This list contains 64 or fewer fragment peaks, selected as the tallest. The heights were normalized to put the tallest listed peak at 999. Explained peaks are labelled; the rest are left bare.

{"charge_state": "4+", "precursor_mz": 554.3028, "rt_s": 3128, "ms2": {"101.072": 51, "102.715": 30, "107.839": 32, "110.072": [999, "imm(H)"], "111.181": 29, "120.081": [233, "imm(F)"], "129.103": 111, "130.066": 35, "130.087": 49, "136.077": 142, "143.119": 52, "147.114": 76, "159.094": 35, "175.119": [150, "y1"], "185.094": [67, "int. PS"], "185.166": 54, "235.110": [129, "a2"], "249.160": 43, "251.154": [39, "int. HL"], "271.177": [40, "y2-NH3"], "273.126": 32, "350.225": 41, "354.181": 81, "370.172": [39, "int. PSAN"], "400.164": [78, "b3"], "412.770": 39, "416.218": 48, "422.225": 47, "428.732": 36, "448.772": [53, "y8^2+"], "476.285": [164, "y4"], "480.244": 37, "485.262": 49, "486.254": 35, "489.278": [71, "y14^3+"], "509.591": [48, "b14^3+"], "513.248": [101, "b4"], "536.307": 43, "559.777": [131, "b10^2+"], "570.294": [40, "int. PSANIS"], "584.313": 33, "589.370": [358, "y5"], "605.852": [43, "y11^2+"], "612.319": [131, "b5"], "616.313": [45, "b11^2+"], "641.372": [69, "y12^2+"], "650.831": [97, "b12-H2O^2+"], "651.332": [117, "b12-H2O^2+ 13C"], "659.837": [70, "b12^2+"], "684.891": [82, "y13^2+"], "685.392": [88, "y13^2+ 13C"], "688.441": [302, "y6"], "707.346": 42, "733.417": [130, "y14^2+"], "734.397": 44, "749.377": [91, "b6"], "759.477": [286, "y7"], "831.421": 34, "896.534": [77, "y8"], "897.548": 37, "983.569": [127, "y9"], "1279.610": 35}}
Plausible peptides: {"N[Deamidated]FHLVHPSANISHAVLSTIR": "95%"}
Theoretical neutral mass: 2213.1705 Da | Precursor mass error: +5.2 ppm | Bonds covered: 15 of 19 | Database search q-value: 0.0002 | Order not fixed by the main ion series: N1-H3, S17-I19

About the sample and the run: Species of origin: Saccharomyces cerevisiae. Sample details: material: mitochondria; genotype: fmp40 deletion; method: Orbitrap Exploris 480, DDA positive mode. The protein sample was treated with trypsin for digestion. Fragmented using HCD.